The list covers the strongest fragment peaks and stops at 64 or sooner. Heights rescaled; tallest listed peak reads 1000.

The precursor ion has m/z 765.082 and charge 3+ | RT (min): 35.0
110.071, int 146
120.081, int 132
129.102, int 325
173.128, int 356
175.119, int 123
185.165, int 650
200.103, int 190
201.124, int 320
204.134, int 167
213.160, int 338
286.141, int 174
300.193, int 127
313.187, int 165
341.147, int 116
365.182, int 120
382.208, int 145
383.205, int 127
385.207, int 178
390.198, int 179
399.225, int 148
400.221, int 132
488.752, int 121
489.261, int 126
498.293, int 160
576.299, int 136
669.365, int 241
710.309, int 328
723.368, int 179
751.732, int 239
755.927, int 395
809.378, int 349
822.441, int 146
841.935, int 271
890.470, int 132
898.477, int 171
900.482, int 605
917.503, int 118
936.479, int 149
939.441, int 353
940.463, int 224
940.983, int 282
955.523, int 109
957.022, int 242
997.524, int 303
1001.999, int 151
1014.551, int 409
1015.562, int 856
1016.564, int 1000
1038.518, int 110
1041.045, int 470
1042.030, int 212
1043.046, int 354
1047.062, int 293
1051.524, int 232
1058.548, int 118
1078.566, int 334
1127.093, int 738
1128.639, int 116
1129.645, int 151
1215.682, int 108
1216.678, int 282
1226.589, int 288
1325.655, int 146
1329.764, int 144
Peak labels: [(204.134, "y(2)"), (390.198, "y(4)"), (576.299, "y(6)"), (723.368, "y(7)"), (939.441, "y(9)"), (1038.518, "y(10)"), (1226.589, "y(12)"), (1325.655, "y(13)"), (841.935, "y(17)++"), (898.477, "y(18)++"), (1041.045, "y(21)++"), (213.160, "b(2)"), (385.207, "b(4)"), (498.293, "b(5)"), (129.102, "y(1)-H2O"), (185.165, "a(2)"), (286.141, "int. LGD"), (399.225, "int. LGDL"), (120.081, "F immonium")]
Sequence: VLGDLIAASKVSTVSEFSVADGK (0.99)
Modified residues: none | Molecular formula: C101H169N25O35 | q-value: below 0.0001 | From protein: Large ribosomal subunit protein uL4 (rplD, B2UMT9) | Position in protein: 108-130 | Organism: Akkermansia muciniphila | Measured neutral mass: 2292.224 Da | Order taken from the database: V1-L2, G3-D4, A7-K10, S12-T13, S15-E16, S18-V19, A20-D21, G22-K23
Probably mixed in: QALSLPEIQTAISR, charge 2, m/z 763.93; its peaks: y(1) 175.119, b(2) 200.103, b(3) 313.187, b(4) 400.221, y(8) 917.503, y(9) 1014.551

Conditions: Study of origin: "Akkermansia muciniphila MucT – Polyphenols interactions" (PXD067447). The sample analysed here came from Akkermansia muciniphila ATCC BAA-835. Conditions of this sample: strain: MucT (ATCC BAA-835); material: cells; medium: basal medium; treatment: vehicle control; time: 21 h. Cleaved with trypsin. The measurements used Orbitrap Exploris 480 as the mass spectrometer and HCD for fragmentation.